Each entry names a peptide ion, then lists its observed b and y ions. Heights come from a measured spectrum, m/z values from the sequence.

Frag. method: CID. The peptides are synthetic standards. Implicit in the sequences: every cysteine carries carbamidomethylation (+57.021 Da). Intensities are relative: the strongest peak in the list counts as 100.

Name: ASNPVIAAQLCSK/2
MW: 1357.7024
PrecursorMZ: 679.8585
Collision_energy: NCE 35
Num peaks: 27
234.145 4 y2
273.119 5 b3
370.172 3 b4
389.200 1 y7(2+)
394.175 25 y3
445.742 1 y8(2+)
469.241 12 b5
495.276 3 y9(2+)
507.260 25 y4
543.802 41 y10(2+)
582.325 32 b6
600.824 43 y11(2+)
635.318 43 y5
644.340 2 y12(2+)
653.362 21 b7
706.355 65 y6
724.399 14 b8
777.392 100 y7
852.457 14 b9
890.476 49 y8
965.541 17 b10
989.545 7 y9
1086.598 68 y10
1125.572 8 b11
1200.641 2 y11
1212.604 5 b12
1287.673 1 y12

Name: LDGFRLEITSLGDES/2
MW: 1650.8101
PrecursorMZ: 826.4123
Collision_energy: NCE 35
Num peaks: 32
235.092 1 y2
286.140 2 b3
350.119 2 y3
407.141 10 y4
416.222 1 b7(2+)
433.208 1 b4
520.225 16 y5
523.287 1 b9(2+)
566.803 3 b10(2+)
589.309 15 b5
607.257 29 y6
610.312 2 y11(2+)
623.346 8 b11(2+)
651.856 4 b12(2+)
702.393 11 b6
708.305 53 y7
709.370 50 b13(2+)
712.357 7 y13(2+)
773.891 100 b14(2+)
831.436 13 b7
944.520 82 b8
950.431 4 y9
1045.568 53 b9
1063.515 4 y10
1132.600 26 b10
1219.616 3 y11
1245.684 58 b11
1302.705 10 b12
1366.685 1 y12
1417.732 10 b13
1423.706 1 y13
1538.733 1 y14

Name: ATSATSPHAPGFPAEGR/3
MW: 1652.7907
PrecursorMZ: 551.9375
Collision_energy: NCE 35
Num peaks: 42
173.092 4 b2
175.119 1 y1
181.095 1 y3(2+)
216.614 1 y4(2+)
232.140 1 y2
260.124 1 b3
265.140 8 y5(2+)
331.161 1 b4
338.674 1 y6(2+)
361.183 1 y3
367.185 1 y7(2+)
377.180 1 b8(2+)
412.698 1 b9(2+)
415.711 6 y8(2+)
432.209 3 b5
432.220 3 y4
451.230 2 y9(2+)
461.225 1 b10(2+)
519.241 2 b6
519.759 4 y10(2+)
529.273 11 y5
563.270 3 b12(2+)
568.286 9 y11(2+)
611.796 14 b13(2+)
611.802 14 y12(2+)
616.294 1 b7
647.315 1 b14(2+)
662.326 29 y13(2+)
676.341 1 y6
697.844 13 y14(2+)
711.836 1 b15(2+)
733.363 2 y7
740.347 1 b16(2+)
741.360 100 y15(2+)
753.353 1 b8
791.884 1 y16(2+)
824.390 1 b9
830.416 6 y8
901.453 1 y9
921.442 1 b10
978.464 1 b11
1125.532 2 b12